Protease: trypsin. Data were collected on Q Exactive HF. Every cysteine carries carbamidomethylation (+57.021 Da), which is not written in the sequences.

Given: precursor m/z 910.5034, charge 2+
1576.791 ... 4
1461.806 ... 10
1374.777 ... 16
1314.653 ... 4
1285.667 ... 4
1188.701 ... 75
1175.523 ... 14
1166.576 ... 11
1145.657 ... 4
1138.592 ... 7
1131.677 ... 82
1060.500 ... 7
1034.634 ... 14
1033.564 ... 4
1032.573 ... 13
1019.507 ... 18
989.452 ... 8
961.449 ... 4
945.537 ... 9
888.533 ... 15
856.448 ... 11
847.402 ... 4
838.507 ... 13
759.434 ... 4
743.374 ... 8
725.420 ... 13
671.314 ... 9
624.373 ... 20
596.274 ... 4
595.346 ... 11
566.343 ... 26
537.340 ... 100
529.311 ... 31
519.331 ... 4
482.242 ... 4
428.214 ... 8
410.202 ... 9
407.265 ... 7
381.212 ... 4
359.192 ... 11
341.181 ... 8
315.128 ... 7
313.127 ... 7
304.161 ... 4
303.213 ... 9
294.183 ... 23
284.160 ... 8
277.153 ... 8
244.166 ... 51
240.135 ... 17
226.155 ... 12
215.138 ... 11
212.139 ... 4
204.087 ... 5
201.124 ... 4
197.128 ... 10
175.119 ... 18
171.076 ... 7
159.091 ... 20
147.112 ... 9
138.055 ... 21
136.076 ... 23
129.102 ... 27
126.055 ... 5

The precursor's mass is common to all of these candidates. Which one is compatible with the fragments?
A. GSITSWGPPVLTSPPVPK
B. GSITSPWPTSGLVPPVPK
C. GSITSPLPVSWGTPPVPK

The answer is GSITSWGPPVLTSPPVPK, option A. Matched b and y ions by option: 13 for A, 6 for B and 6 for C.

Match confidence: 0.99
Peak labels: 147.11: y1, 244.17: y2, 537.34: y5, 624.37: y6, 725.42: y7, 838.51: y8, 1034.63: y10, 1131.68: y11, 566.34: y11^2, 1188.70: y12, 1374.78: y13, 1461.81: y14, 359.19: b4, 129.10: y1-18, 226.16: y2-18, 240.14: b3-18, 341.18: b4-18, 428.21: b5-18, 671.31: b7-18, 197.13: internal PV, 201.12: internal SI, 215.14: internal IT, 294.18: internal PPV, 381.21: internal SPPV, 407.27: internal PPVL, 595.35: internal PPVLTS, 159.09: W immonium